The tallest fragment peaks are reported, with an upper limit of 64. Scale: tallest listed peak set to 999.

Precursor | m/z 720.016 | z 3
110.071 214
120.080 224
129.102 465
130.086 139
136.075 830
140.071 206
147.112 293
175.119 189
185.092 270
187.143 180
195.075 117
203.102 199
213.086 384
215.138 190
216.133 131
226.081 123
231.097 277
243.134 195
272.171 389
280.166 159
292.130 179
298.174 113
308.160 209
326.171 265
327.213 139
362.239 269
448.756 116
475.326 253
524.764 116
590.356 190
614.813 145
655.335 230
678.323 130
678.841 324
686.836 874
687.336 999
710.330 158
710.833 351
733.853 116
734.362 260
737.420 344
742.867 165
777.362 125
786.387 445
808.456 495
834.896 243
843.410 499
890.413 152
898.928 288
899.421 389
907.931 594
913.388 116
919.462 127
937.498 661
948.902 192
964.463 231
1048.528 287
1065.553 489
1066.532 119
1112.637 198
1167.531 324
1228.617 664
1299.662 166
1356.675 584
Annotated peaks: 136.08 is Y immonium | 1228.62 is y10 | 937.50 is y8 | 907.93 is y16++ | 1356.68 is y12 | 843.41 is y15++ | 808.46 is y7 | 1065.55 is y9 | 129.10 is y1-H2O | 786.39 is y14++ | 899.42 is y16-NH3++ | 213.09 is b2-H2O | 737.42 is y6 | 678.84 is y12++ | 147.11 is y1 | 898.93 is y16-H2O++ | 1048.53 is y9-NH3 | 231.10 is b2 | 362.24 is y3 | 326.17 is b3-H2O | 734.36 is y13-NH3++ | 475.33 is y4 | 834.90 is y15-NH3++ | 964.46 is y17++ | 120.08 is F immonium | 203.10 is a2 | 243.13 is int(IE) | 215.14 is int(TI) | 590.36 is y5 | 187.14 is int(TI-CO) | 292.13 is int(YQ) | 1299.66 is y11 | 742.87 is y13++ | 614.81 is y10++ | 130.09 is y1-NH3 | 216.13 is int(SK) | 524.76 is y9-NH3++ | 913.39 is b9-NH3
Peptide: Q[Deamidated]TIENSQGAYQEAFDISKK - 0.98
Modified residues: deamidation on Q1; Chemical formula: C93H144N24O35; Monoisotopic mass: 2157.0226 Da; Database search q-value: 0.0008; Taxon: Mus musculus

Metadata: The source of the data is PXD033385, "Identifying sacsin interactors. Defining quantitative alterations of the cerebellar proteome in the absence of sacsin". Organisms in this study: Homo sapiens and Mus musculus. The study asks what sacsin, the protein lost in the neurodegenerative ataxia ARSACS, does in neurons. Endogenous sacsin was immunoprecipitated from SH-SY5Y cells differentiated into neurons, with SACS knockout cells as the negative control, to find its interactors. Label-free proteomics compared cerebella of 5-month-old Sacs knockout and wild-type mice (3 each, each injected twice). Recorded for this sample: strain: C57BL/6; material: cerebellum; genotype: Sacs knockout; extract: whole tissue lysate (8 M urea); method: Orbitrap Exploris 480. Protease for the digest: trypsin. The method of fragmentation was HCD.